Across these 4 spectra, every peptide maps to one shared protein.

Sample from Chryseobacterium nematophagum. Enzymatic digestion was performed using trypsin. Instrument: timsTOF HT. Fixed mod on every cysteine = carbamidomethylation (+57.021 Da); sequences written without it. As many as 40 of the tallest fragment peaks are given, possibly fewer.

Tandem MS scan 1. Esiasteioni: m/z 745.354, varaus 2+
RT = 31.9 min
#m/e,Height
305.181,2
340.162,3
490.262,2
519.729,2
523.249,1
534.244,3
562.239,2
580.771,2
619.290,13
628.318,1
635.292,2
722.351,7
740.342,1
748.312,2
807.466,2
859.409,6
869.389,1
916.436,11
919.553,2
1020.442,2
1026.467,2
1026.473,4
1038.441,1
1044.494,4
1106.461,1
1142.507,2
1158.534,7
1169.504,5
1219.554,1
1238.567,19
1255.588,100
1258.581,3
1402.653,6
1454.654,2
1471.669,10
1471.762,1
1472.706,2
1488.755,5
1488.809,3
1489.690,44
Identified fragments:
- 305.181: y3
- 490.262: y5
- 722.351: y7
- 859.409: y8
- 916.436: y9
- 1044.494: y10
- 1158.534: y11
- 1255.588: y12
- 1402.653: y13
- 869.389: b8
- 1026.473: y10-H2O
- 1238.567: y12-NH3
- 619.290: y12-H2O^2
- 1489.690: p
- 340.162: int PNQ
- 534.244: int PNQGH
- 635.292: int PNQGHT
Sequences that fit:
  SFPNQGHTMNASAK, 0.99

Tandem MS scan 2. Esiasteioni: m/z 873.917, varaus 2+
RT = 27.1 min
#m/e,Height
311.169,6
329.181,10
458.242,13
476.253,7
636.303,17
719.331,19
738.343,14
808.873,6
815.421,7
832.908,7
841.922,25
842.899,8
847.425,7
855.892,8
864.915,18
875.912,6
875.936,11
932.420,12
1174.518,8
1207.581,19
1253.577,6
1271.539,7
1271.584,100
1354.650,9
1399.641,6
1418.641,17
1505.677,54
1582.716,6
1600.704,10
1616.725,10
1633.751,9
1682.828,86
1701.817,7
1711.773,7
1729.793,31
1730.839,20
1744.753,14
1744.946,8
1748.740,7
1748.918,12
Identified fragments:
- 738.343: y7
- 932.420: y9
- 1174.518: y11
- 1271.584: y12
- 636.303: y12^2
- 1418.641: y13
- 1505.677: y14
- 1633.751: y15
- 329.181: b3
- 476.253: b4
- 1600.704: b15
- 1207.581: y12-CH4SO
- 1253.577: y12-H2O
- 1354.650: y13-CH4SO
- 1616.725: y15-NH3
- 808.873: y15-NH3^2
- 311.169: b3-H2O
- 458.242: b4-H2O
- 1582.716: b15-H2O
- 864.915: p-H2O^2
Sequences that fit:
  IQSFPNQGHTM[+15.9949]NASAK, 0.99

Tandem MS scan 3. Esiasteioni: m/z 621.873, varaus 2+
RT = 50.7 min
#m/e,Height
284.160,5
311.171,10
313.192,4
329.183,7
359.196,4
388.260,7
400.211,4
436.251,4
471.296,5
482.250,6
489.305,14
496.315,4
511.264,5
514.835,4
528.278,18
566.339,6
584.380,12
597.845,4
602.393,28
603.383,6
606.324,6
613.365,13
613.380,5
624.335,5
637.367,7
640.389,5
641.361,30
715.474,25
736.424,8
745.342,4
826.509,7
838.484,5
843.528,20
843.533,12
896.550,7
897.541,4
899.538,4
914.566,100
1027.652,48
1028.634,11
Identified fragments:
- 388.260: y3
- 489.305: y4
- 602.393: y5
- 715.474: y6
- 843.528: y7
- 914.566: y8
- 1027.652: y9
- 329.183: b3
- 528.278: b5
- 641.361: b6
- 471.296: y4-H2O
- 584.380: y5-H2O
- 826.509: y7-NH3
- 896.550: y8-H2O
- 897.541: y8-NH3
- 311.171: b3-H2O
- 624.335: b6-NH3
- 736.424: b7-H2O
- 613.365: p-NH3^2
Sequences that fit:
  NTIAQILTQKL, 0.99

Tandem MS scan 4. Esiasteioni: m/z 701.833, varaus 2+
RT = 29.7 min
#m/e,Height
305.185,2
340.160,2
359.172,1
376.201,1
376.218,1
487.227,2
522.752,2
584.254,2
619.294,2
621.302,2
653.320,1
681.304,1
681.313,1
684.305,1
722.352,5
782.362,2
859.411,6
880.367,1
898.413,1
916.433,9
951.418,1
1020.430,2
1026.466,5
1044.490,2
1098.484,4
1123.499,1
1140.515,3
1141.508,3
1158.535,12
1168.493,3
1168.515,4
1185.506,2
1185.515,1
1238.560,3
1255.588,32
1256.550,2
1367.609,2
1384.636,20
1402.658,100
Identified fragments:
- 305.185: y3
- 376.218: y4
- 621.302: y6
- 722.352: y7
- 859.411: y8
- 916.433: y9
- 1044.490: y10
- 522.752: y10^2
- 1158.535: y11
- 1255.588: y12
- 359.172: b3
- 487.227: b4
- 681.313: b6
- 782.362: b7
- 1098.484: b10
- 1185.515: b11
- 1256.550: b12
- 898.413: y9-H2O
- 1140.515: y11-H2O
- 1141.508: y11-NH3
- 619.294: y12-H2O^2
- 1168.493: b11-NH3
- 584.254: b11-H2O^2
- 653.320: a6
- 1402.658: p
- 340.160: int PNQ
Sequences that fit:
  FPNQGHTMNASAK, 0.99

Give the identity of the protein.
Alpha/beta hydrolase (D1632_03905, A0A3M7LG72).

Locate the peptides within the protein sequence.
IQSFPNQGHTMNASAK (287-302), SFPNQGHTMNASAK (289-302), FPNQGHTMNASAK (290-302), NTIAQILTQKL (303-313).

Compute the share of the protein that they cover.
The covered part amounts to 27 of 315 residues (9%).